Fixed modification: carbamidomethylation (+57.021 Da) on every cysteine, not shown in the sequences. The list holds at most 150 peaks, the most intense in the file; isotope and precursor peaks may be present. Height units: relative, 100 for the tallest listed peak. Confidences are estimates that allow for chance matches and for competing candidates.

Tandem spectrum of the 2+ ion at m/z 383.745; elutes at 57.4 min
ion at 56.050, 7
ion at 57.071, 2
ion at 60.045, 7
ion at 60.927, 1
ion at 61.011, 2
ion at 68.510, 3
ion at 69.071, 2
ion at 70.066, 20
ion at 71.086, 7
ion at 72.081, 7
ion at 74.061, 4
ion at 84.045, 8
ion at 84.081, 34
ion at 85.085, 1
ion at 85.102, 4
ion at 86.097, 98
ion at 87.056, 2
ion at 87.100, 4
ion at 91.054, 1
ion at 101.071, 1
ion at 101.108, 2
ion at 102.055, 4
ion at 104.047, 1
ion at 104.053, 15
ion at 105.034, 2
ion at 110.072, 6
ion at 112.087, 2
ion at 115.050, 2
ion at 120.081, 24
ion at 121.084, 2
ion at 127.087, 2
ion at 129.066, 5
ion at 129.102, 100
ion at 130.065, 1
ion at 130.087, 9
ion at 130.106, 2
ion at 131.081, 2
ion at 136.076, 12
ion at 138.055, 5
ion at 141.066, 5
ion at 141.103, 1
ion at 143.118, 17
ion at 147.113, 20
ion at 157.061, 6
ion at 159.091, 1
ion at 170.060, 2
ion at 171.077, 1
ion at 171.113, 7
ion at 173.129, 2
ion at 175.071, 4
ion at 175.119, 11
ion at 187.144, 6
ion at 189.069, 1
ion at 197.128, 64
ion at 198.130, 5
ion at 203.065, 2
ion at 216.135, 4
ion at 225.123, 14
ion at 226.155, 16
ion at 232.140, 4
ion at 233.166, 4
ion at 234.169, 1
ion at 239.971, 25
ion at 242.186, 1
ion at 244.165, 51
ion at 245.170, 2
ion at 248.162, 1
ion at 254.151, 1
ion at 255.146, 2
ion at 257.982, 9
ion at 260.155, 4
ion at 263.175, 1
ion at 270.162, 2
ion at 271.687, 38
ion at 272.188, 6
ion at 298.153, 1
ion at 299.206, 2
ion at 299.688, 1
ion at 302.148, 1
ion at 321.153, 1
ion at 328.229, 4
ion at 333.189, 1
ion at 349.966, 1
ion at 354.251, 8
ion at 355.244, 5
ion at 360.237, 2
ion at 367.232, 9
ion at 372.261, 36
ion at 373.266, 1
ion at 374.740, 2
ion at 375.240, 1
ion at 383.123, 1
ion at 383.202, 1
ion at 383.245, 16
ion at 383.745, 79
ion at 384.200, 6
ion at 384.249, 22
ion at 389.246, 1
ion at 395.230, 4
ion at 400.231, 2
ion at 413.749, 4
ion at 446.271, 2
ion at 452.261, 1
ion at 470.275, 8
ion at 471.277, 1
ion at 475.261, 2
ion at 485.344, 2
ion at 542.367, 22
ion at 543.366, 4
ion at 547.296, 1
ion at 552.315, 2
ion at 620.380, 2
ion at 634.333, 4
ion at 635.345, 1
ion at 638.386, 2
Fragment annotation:
* 70.066 = P immonium
* 84.045 = a1
* 84.081 = K-NH3 immonium
* 85.085 = K-NH3 immonium M+1
* 86.097 = L/I immonium
* 87.100 = L/I immonium M+1
* 101.071 = Q immonium
* 101.108 = K immonium
* 129.102 = y1-H2O
* 130.087 = y1-NH3
* 130.106 = y1-H2O M+1
* 143.118 = int LG-CO
* 147.113 = y1
* 171.113 = int LG
* 197.128 = a2
* 198.130 = a2 M+1
* 225.123 = b2
* 226.155 = y2-H2O
* 242.186 = int LK
* 244.165 = y2
* 245.170 = y2 M+1
* 254.151 = a3
* 263.175 = y5-NH3^2+
* 271.687 = y5^2+
* 272.188 = y5^2+ M+1
* 299.206 = int GLK
* 328.229 = y6^2+
* 354.251 = y3-H2O
* 367.232 = a4
* 372.261 = y3
* 373.266 = y3 M+1
* 374.740 = prec-H2O^2+
* 375.240 = prec-H2O^2+ M+1
* 383.745 = prec^2+
* 384.249 = prec^2+ M+1
* 395.230 = b4
* 485.344 = y4
* 542.367 = y5
* 543.366 = y5 M+1
* 620.380 = b6
Candidates:
  (-17.03)-QLGLKPK (99%)
Modified residues: cyclisation to pyroglutamate on the N-terminus; Explained intensity: 71%; Backbone bonds with an ion: 6 of 6; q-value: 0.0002; Neutral mass: 765.475 Da
Probable co-eluting peptide: RKDFEDKGR/3 at m/z 384.20, with y1 175.119, y2 232.140, y3 360.237, b3 400.231, y4 475.261, b4 547.296

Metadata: Material from Drosophila melanogaster was analysed. Anti-Myc µMACS immunoprecipitation from whole larval lysate, SDS elution, trypsin digestion, nanoLC-MS/MS on EASY-nLC 1000 with Q Exactive Plus; Mascot/Proline identification, spectral-count quantification with an edgeR negative-binomial test. Experimental condition: material: whole larvae lysate; extract: anti-Myc immunoprecipitation. The protein sample was treated with trypsin for digestion.